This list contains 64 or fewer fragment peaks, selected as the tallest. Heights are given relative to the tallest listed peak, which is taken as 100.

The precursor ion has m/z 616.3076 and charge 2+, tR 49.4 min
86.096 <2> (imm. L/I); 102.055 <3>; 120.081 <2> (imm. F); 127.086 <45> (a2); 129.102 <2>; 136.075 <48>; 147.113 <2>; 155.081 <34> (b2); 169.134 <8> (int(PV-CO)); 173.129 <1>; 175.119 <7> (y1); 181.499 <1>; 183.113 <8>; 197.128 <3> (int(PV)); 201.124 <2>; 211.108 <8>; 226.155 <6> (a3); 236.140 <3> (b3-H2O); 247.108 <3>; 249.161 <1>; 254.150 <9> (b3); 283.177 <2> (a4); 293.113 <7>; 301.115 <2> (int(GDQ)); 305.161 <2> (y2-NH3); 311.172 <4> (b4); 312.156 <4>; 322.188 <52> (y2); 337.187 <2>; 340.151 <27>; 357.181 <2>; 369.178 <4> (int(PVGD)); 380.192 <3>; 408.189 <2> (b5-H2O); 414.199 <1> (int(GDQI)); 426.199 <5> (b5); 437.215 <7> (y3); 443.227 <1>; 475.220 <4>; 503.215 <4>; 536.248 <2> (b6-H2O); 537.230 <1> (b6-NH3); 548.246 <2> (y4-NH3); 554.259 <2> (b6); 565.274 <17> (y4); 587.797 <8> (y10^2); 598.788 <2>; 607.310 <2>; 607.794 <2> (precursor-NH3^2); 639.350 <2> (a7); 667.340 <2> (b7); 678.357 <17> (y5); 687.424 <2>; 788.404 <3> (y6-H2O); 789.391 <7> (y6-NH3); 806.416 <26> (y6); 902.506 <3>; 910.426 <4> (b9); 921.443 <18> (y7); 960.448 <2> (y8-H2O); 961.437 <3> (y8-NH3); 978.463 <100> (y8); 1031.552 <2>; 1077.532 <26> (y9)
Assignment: GPVGDQIQDFR [0.99]
Theoretical neutral mass: 1230.5993 Da
Mass error: +1.1 ppm
Intensity explained: 76%
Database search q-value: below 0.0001
From protein: GOLD domain-containing protein (KIW84_020064, A0A9D4Y8P1)
Measured neutral mass: 1230.601 Da

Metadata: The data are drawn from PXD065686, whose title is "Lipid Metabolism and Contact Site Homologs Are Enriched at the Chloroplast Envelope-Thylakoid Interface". The sample was sourced from Lathyrus oleraceus. Pea chloroplasts were lysed, and membranes were separated on discontinuous then continuous sucrose gradients. Fractions were TCA-precipitated, gel-loaded and digested in-gel with trypsin. Peptides were run by nano-LC-MS/MS on a CSH C18 column with an Orbitrap Eclipse and searched with Mascot. Experimental condition: material: chloroplast membrane fraction; extract: sucrose gradient membrane fraction, in-gel tryptic digest. Proteins were digested with trypsin. Acquisition was done on Orbitrap Eclipse.